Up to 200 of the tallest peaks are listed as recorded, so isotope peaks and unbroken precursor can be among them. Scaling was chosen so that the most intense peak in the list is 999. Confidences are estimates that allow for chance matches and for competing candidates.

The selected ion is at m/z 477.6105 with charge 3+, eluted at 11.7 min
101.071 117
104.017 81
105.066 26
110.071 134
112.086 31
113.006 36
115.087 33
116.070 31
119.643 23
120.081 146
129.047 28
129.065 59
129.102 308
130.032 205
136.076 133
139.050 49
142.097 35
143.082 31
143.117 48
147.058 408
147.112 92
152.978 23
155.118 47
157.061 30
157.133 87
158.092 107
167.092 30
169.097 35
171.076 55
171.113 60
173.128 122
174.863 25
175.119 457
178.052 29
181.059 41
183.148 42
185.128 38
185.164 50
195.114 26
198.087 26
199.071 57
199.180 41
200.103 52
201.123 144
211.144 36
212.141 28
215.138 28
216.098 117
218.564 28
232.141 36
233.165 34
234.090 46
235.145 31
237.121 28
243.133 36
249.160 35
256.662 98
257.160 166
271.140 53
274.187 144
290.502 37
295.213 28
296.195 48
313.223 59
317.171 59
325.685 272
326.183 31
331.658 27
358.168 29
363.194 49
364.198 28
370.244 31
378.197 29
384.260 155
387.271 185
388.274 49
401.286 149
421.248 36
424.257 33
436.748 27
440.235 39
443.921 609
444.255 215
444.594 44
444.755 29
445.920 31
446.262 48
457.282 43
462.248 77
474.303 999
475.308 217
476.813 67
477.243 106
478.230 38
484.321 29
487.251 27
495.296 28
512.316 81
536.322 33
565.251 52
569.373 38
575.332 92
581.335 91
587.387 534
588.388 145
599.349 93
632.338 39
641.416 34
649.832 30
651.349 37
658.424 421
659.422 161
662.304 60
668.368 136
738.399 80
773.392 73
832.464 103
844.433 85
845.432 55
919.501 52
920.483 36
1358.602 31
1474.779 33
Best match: KLAAQSC[+71.0371]ALSLVR
Conf.: probable
Elemental formula: C61H111N19O18S | Precursor error: +1.5 ppm | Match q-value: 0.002 | Taxon: Homo sapiens | Measured neutral mass: 1429.810 Da | Stretches of unproven order: K1-A3
Peak identities: 101.071 = imm. Q, 112.086 = imm. R-NH3, 115.087 = int. AA-CO, 143.082 = int. AA, 157.133 = int. LA-CO, 158.092 = y1-NH3, 173.128 = int. LS-CO, 175.119 = y1, 185.128 = int. LA, 198.087 = int. QS-H2O, 200.103 = int. AQ, 201.123 = int. LS, 216.098 = int. QS, 256.662 = b5++, 257.160 = y2-NH3, 271.140 = int. AAQ, 274.187 = y2, 295.213 = b3-H2O, 296.195 = b3-NH3, 313.223 = b3, 370.244 = y3-NH3, 378.197 = b7-H2O++, 384.260 = b4, 387.271 = y3, 388.274 = y3 isotope, 474.303 = y4, 475.308 = y4 isotope, 484.321 = a5, 495.296 = b5-NH3, 512.316 = b5, 569.373 = y5-H2O, 581.335 = b6-H2O, 587.387 = y5, 588.388 = y5 isotope, 599.349 = b6, 658.424 = y6, 659.422 = y6 isotope, 773.392 = b7, 832.464 = y7, 844.433 = b8, 845.432 = b8 isotope, 919.501 = y8

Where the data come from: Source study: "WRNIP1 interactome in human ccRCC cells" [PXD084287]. Origin (species): Homo sapiens. WRNIP1 was immunoprecipitated from human clear cell renal cell carcinoma 786-O cells, treated with the proteasome inhibitor MG132, to identify its binding partners by mass spectrometry. Recorded for this sample: strain: 786-O; material: cell lysate immunoprecipitate; health: clear cell renal cell carcinoma; treatment: MG132; time: 6 h; extract: anti-WRNIP1 immunoprecipitation. Proteins were proteolysed with trypsin. Data were collected with HCD fragmentation on Q Exactive HF.